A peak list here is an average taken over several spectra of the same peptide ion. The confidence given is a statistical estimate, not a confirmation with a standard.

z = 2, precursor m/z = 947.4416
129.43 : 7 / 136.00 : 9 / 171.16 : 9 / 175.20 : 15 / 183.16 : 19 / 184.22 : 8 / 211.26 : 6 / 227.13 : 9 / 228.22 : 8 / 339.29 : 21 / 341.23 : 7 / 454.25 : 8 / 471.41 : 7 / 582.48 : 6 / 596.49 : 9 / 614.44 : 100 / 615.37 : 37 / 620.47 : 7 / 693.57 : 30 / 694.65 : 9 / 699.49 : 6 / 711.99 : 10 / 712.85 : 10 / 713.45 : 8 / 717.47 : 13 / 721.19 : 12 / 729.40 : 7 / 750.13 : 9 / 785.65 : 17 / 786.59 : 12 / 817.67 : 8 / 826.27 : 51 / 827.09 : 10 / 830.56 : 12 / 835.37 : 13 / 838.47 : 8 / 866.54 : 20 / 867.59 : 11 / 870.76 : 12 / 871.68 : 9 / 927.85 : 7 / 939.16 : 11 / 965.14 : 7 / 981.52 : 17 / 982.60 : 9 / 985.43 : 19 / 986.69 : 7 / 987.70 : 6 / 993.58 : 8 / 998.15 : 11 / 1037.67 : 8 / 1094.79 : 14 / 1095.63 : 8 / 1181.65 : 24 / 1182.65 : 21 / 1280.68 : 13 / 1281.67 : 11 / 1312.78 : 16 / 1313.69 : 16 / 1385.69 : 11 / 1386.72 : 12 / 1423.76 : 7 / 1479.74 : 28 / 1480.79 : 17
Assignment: GGEPIQMSIDHDPNVER [99%]
Mods: none; Chemical formula: C78H124N24O29S; Monoisotopic mass: 1892.8687 Da; Explained intensity: 49%; Cleavages seen: 10 of 16
Fragment annotation: [(614.44, "y5"), (826.27, "y14 2+"), (615.37, "y5 iso1"), (1181.65, "y10"), (1182.65, "y10 iso1"), (866.54, "y7"), (981.52, "y8"), (1312.78, "y11"), (1313.69, "y11 iso1"), (175.20, "y1"), (1280.68, "b12"), (721.19, "y12 2+"), (1281.67, "b12 iso1"), (867.59, "y7 iso1"), (711.99, "y12-H2O 2+"), (596.49, "y5-H2O"), (227.13, "b3-NH3"), (982.60, "y8 iso1"), (713.45, "b7"), (454.25, "b5"), (729.40, "y6"), (1423.76, "y12-NH3"), (341.23, "b4"), (582.48, "b6")]

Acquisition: The specimen is from Zea mays. MS/MS fragmentation: HCD. Fragment masses are of low resolution, good to about 0.5 m/z.